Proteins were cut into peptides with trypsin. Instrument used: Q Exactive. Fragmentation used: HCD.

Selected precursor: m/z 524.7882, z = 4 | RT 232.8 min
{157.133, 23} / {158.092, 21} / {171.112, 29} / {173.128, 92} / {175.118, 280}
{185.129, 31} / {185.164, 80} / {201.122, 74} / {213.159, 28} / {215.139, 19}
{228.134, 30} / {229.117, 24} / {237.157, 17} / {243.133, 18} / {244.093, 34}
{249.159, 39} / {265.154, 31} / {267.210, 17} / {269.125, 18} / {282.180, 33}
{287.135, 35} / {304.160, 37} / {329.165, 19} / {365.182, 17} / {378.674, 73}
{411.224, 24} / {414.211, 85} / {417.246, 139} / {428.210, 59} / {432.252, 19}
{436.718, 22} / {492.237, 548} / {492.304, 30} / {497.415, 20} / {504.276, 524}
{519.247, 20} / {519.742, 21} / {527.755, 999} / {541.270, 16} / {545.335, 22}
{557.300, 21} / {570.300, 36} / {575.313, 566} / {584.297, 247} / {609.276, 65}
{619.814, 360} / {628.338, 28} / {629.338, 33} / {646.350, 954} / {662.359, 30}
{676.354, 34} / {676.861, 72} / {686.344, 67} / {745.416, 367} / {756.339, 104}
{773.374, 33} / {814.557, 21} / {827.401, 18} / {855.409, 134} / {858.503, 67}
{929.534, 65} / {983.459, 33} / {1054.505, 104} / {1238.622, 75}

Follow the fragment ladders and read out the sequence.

The uncharged mass of the precursor at m/z 524.7882 (4+) is 2095.124 Da.

Start at 19.018 (water plus a proton) and follow the y series from the C-terminus:
y1 175.118: +156.100 = R
y2 304.160: +129.042 = E
y3 417.246: +113.086 = L/I
y4 504.276: +87.030 = S
y5 575.313: +71.037 = A
y6 646.350: +71.037 = A
y7 745.416: +99.066 = V
y8 858.503: +113.087 = L/I
y9 929.534: +71.031 = A
What is left from the last y ion to MH+: 1166.60 = an unread stretch

Reading from the N-terminal end, the b series starts at a proton (1.007):
b? 609.276: +608.269 = an unread stretch
b? 756.339: +147.063 = F
b? 855.409: +99.070 = V
b? 983.459: +128.050 = Q
b? 1054.505: +71.046 = A
b? 1238.622: +184.117 = maybe A + L/I; order not shown

The complement of y 929.534 lies 113.10 from b 1054.505: L/I

Reading, N- to C-terminus: [gap 608.269]FVQALALVAASLER (unresolved stretches are given as masses). I and L are not distinguished.

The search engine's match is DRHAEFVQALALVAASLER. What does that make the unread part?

The gap of 608.269 is DRHAE, calculated 608.267.
Total: 2095.117 Da calculated, 2095.124 Da from the precursor.

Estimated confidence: confident
Ions assigned:
y1	175.118
y2	304.160
y3	417.246
y4	504.276
y5	575.313
y6	646.350
y7	745.416
y8	858.503
y9	929.534
b5	609.276
b6	756.339
b6++	378.674
b7	855.409
b7++	428.210
b8	983.459
b8++	492.237
b9	1054.505
b9++	527.755
b10++	584.297
b11	1238.622
b11++	619.814
b12++	676.354
y1-NH3	158.092
y2-NH3	287.135
y5-H2O	557.300
y6-H2O	628.338
b9-NH3++	519.247
AL-CO internal	157.133
VA internal	171.112
SL-CO internal	173.128
AL internal	185.129
LV-CO internal	185.164
SL internal	201.122
LV internal	213.159
LE-CO internal	215.139
VQ internal	228.134
LE internal	243.133